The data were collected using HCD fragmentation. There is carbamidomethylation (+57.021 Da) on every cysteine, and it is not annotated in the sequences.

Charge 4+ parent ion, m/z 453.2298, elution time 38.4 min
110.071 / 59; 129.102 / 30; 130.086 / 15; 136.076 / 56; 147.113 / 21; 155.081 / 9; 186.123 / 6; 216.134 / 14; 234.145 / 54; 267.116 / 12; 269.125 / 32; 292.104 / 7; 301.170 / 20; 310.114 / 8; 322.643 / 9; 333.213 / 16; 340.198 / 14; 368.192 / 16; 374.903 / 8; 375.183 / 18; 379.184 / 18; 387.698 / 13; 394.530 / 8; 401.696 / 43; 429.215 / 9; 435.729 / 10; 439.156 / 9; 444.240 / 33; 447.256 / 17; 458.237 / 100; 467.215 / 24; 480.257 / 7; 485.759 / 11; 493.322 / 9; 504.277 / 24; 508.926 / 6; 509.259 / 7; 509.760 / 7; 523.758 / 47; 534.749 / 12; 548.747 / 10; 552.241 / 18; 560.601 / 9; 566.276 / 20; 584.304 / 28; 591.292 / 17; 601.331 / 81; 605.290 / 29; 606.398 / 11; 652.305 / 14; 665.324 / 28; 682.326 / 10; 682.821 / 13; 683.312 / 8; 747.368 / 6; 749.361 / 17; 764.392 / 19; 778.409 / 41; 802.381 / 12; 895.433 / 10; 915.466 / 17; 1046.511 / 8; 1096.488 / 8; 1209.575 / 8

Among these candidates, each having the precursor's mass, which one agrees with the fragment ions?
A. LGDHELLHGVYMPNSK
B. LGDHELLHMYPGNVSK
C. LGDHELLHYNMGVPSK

B fits best.

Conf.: secure, 99%
What each peak is: 458.237: b8^2, 601.331: y6, 110.071: Imm-H, 136.076: Imm-Y, 234.145: y2, 523.758: b9^2, 778.409: b7, 269.125: internal PGN, 129.102: y1-18, 605.290: b10^2, 665.324: b6, 584.304: y6-17, 504.277: y5, 147.113: y1, 566.276: y15^3, 301.170: y6^2, 764.392: y7, 552.241: b5, 447.256: y4, 915.466: b8, 368.192: internal PGNV, 333.213: y3, 130.086: y1-17, 216.134: y2-18, 895.433: y8, 682.326: b12^2, 439.156: internal GDHE, 155.081: internal PG, 1046.511: b9, 1209.575: b10, 310.114: internal GDH, 509.259: y13^3 iso1, 508.926: y13^3, 747.368: y7-17
Probably mixed in: KPGPLLPGDSAFR (3+), giving 480.257: y4, 606.398: b6, 652.305: y6, 749.361: y7